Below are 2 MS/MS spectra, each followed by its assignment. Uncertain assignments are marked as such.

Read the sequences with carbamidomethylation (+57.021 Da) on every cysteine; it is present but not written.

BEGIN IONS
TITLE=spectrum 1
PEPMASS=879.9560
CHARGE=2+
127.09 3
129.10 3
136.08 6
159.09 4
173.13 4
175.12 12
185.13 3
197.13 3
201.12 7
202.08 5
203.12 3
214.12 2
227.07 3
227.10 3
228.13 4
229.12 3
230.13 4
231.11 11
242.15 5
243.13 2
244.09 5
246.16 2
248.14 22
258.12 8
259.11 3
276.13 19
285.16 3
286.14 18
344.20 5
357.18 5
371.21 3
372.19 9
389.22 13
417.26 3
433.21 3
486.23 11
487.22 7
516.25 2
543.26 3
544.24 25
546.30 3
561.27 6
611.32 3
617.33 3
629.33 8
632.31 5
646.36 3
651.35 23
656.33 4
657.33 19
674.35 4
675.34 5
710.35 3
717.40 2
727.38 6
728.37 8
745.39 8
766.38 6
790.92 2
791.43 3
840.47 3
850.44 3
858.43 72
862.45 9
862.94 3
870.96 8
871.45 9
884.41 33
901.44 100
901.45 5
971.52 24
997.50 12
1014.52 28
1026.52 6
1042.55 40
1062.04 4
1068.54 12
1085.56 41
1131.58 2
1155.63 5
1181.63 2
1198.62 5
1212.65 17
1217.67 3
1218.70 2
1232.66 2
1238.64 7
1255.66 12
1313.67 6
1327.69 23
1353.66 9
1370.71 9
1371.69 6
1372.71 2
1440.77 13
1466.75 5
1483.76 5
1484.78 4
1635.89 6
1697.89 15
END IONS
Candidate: (carb)-LMTDGILLAEIQQDR, 65%; alternatively (carb)-LMTDGILALEIQQDR, 10%
Two adjacent residues could be the other way round.
Fragment matches for the first candidate:
129.10,a1
175.12,y1
371.21,b3-H2O
372.19,b3-NH3
389.22,b3
486.23,b4-H2O
544.24,b5-NH3
546.30,y4
561.27,b5
646.36,a6
656.33,b6-H2O
657.33,b6-NH3
674.35,b6
870.96,prec-H2O^2
971.52,b9
1068.54,y9-NH3
1085.56,y9
1181.63,y10-NH3
1198.62,y10
1238.64,y11-NH3
1255.66,y11
1313.67,a12
1353.66,y12-NH3
1370.71,y12
1371.69,y12 iso1

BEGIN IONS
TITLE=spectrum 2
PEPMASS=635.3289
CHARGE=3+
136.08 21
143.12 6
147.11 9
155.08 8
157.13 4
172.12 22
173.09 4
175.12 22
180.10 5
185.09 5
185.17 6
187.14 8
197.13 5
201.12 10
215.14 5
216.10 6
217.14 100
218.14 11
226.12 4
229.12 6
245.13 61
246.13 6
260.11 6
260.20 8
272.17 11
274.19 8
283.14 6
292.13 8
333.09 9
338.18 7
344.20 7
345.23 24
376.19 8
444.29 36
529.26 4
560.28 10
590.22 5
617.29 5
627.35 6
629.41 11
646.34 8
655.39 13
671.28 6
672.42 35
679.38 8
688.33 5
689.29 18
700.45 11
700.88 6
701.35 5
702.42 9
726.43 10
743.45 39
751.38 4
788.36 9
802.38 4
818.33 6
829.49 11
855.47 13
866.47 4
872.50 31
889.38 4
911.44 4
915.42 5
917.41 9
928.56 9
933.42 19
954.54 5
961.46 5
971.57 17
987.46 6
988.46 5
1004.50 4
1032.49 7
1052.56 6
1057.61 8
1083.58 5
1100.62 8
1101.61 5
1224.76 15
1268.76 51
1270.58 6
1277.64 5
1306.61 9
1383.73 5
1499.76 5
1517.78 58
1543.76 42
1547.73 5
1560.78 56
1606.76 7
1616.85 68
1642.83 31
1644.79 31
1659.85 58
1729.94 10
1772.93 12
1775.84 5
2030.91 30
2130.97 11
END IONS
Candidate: DGIGTQIVMESAEQIRR as its M+1 isotope, 55%
Fragment matches:
155.08,b2-H2O
157.13,y1-H2O
172.12,b4^2
175.12,y1
444.29,y3 or b5
560.28,y9^2
629.41,prec-H2O^3
915.42,b9
971.57,y8-NH3
1560.78,y13

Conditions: The biological material was derived from Enterobacter cloacae. The proteins underwent trypsin digestion. Data were collected on Q Exactive Plus. Fragment masses are of low resolution, good to about 0.5 m/z.